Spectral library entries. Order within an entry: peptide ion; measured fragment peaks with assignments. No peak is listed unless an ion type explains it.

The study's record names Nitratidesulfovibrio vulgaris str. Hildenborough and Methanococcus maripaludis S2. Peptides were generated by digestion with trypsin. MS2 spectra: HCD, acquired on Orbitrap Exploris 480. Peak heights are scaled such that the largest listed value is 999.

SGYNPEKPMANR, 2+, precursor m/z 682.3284
136.076 468 immonium Y
145.062 15 b2
175.120 62 y1
199.109 26 int. PE-CO
212.104 24 int. NP
227.104 90 int. PE
250.120 22 int. YN-CO
278.115 144 int. YN
289.162 23 y2
290.115 18 b3-H2O
308.126 204 b3
335.137 34 int. GYN
337.190 14 int. PEK-H2O
341.147 34 int. NPE
355.199 149 int. PEK
358.700 37 y6++
360.200 34 y3
394.174 38 a4
404.159 19 b4-H2O
405.142 22 b4-NH3
422.169 132 b4
469.244 17 int. NPEK
471.747 370 y8++
491.239 35 y4
502.194 37 b5-NH3
519.220 21 b5
519.764 19 y9-H2O++
520.256 84 y9-NH3++
528.768 185 y9++
571.268 43 y5-NH3
588.295 916 y5
610.301 58 y10++
631.237 43 b6-NH3
638.812 49 y11++
648.266 35 b6
673.324 54 prec-H2O++
673.817 94 prec-NH3++
716.391 243 y6
759.331 25 b7-NH3
776.366 19 b7
845.434 115 y7
924.482 17 y8-H2O
925.464 49 y8-NH3
942.487 999 y8
1039.504 63 y9-NH3
1056.530 123 y9
ID confidence: 0.99

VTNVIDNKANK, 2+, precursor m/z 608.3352
129.103 829 y1-H2O
130.087 140 y1-NH3
147.113 268 y1
173.129 231 a2
183.113 101 b2-H2O
201.123 213 b2
261.159 91 y2
297.156 277 b3-H2O
315.166 306 b3
386.240 142 a4
414.236 143 b4
508.282 193 y9++
558.804 268 y10++
574.334 177 y5
689.360 416 y6
802.445 999 y7
901.514 297 y8
1015.560 358 y9
ID confidence: 0.90

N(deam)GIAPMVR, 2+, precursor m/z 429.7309
143.118 24 int. GI-CO
145.061 41 a2
157.134 21 int. IA-CO
171.113 14 int. GI
173.056 51 b2
175.120 96 y1
185.130 27 int. IA
201.105 10 int. PM-CO
229.100 14 int. PM
251.645 171 y4++
257.161 19 y2-NH3
258.146 145 a3
268.130 39 b3-H2O
274.189 16 y2
286.141 161 b3
287.161 20 y5++
329.183 101 a4
339.206 12 int. GIAP
357.175 15 b4
405.230 53 y3
485.255 48 y4-NH3
502.283 999 y4
556.297 28 y5-NH3
573.320 802 y5
686.406 69 y6
743.424 40 y7
ID confidence: 0.99

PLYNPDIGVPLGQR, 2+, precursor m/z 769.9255
136.076 117 immonium Y
143.118 33 int. IG-CO
171.113 40 int. IG
175.120 57 y1
183.150 446 a2
211.145 455 b2
212.105 34 int. NP
213.088 36 int. PD
250.120 32 int. YN-CO
278.115 65 int. YN
360.204 34 y3
374.209 223 b3
460.257 89 a4
471.224 46 b4-NH3
482.263 26 int. PDIGV
488.251 264 b4
526.301 78 y10++
553.315 58 y5-NH3
570.338 447 y5
669.405 54 y6
700.330 59 b6
726.428 377 y7
761.412 37 prec-NH3++
813.423 29 b7
839.513 292 y8
952.481 27 b9-NH3
954.541 99 y9
969.509 31 b9
1051.592 999 y10
1148.609 26 y11-NH3
1165.635 297 y11
1328.701 253 y12
1441.787 23 y13
ID confidence: 0.99